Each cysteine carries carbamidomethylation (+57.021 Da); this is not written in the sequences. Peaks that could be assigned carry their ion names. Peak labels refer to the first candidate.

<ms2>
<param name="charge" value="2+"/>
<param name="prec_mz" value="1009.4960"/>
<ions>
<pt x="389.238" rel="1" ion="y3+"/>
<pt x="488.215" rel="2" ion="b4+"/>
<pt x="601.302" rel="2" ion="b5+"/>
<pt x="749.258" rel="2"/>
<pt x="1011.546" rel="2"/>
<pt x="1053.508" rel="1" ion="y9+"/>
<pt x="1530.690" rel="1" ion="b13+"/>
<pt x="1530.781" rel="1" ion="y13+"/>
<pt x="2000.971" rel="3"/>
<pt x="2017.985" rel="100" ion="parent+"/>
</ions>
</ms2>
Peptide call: DCVLIINHDTGEYVLEK
Estimated probability: 0.90
Not ruled out: none
Formula: C88H140N22O30S | Calculated mass: 2016.9826 Da | Backbone bonds with an ion: 5 of 16 | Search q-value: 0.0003 | Species: Mus musculus

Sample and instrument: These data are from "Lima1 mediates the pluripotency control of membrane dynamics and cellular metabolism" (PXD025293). The sample material stems from Mus musculus. Sample conditions: treatment: proximity-dependent biotinylation of Lima1 interactors; extract: anti-biotin antibody enrichment of biotinylated peptides. The digesting enzyme was trypsin. Instrument = timsTOF Pro. These are deconvoluted peaks, so an ion of higher charge, the precursor included, can appear at its 1+ m/z.